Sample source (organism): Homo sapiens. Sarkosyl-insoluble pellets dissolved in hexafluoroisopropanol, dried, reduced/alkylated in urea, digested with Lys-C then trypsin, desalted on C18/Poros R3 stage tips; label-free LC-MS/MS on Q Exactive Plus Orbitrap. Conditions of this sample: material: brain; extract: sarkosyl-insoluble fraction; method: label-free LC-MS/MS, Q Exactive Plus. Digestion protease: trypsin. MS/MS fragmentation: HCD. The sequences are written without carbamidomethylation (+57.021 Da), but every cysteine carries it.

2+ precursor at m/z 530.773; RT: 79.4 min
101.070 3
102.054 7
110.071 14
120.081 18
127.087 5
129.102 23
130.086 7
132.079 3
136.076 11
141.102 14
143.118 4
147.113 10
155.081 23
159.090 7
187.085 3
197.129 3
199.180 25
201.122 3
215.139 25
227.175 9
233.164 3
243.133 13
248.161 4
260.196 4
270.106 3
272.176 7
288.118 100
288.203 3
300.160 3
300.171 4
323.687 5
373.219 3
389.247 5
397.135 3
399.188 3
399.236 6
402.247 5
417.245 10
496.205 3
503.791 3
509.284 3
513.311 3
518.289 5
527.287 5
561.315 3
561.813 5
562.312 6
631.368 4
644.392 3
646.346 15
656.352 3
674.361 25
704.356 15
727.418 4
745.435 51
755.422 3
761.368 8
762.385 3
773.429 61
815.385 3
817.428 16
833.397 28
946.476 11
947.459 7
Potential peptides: {"ELRQFVPGD": "firm, 98%"}
PTMs: none
Elemental formula: C47H73N13O15
Share of listed intensity explained: 47%
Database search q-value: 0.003
Protein: 2',3'-cyclic-nucleotide 3'-phosphodiesterase (CNP, P09543)
Measured neutral mass: 1059.531 Da
Cleavage: one end was not made by the enzyme
Order taken from the database: E1-L2, P7-D9
Fragment matches: 288.118 y3, 773.429 b6, 745.435 a6, 674.361 b5, 215.139 a2, 120.081 Imm-F, 243.133 b2, 102.054 a1, 399.236 b3, 527.287 b4, 656.352 b5-H2O, 755.422 b6-H2O, 270.106 y3-H2O, 101.070 Imm-Q, 509.284 b4-H2O